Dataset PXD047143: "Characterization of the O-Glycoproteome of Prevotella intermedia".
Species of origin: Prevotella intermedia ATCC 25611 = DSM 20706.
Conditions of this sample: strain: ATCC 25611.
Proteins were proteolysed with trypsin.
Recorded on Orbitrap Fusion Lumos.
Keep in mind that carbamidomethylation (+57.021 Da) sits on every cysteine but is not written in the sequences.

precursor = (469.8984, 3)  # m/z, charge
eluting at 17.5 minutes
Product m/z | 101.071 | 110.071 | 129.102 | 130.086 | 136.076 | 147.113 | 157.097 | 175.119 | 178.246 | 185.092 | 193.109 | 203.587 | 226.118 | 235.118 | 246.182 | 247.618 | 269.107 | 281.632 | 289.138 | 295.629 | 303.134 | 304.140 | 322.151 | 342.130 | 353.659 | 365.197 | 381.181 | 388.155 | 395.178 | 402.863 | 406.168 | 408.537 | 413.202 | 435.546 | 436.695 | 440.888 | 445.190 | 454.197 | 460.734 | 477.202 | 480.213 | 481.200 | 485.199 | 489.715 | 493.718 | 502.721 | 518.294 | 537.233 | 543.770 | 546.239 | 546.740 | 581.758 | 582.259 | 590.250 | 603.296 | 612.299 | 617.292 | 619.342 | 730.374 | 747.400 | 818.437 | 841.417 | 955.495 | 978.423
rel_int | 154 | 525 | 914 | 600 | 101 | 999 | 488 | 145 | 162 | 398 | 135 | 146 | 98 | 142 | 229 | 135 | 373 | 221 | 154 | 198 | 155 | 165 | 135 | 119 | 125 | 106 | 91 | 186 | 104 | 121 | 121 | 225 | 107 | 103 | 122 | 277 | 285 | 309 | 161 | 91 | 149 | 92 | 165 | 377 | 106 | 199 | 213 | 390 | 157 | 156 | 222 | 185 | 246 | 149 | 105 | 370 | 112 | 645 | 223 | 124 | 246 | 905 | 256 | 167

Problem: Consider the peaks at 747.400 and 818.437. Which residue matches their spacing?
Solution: They sit 71.037 apart, and that matches alanine (A) (residue mass 71.037).

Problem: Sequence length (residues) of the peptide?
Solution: Its length is 13 residues.

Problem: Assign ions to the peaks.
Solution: imm Q (101.07), imm H (110.07), y1-H2O (129.10), y1-NH3 (130.09), y1 (147.11), a2 (157.10), b2 (185.09), PH internal (235.12), y2 (246.18), HM internal (269.11), b5 2+ (295.63), b3-H2O (304.14), b3 (322.15), y7-H2O 2+ (365.20), b7 2+ (395.18), HMH internal (406.17), y11 3+ (408.54), b8-H2O 2+ (436.70), y12 3+ (440.89), HMHA internal (477.20), b9-H2O 2+ (480.21), y5 (518.29), b10-H2O 2+ (537.23), y10 2+ (543.77), b10 2+ (546.24), b11 2+ (581.76), b11 2+ iso1 (582.26), b5 (590.25), y11-H2O 2+ (603.30), y11 2+ (612.30), y6 (619.34), y7-NH3 (730.37), y7 (747.40), y8 (818.44), y9 (955.50)

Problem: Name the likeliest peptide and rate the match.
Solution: {"SPHMHAQTSNAVK": "99%"}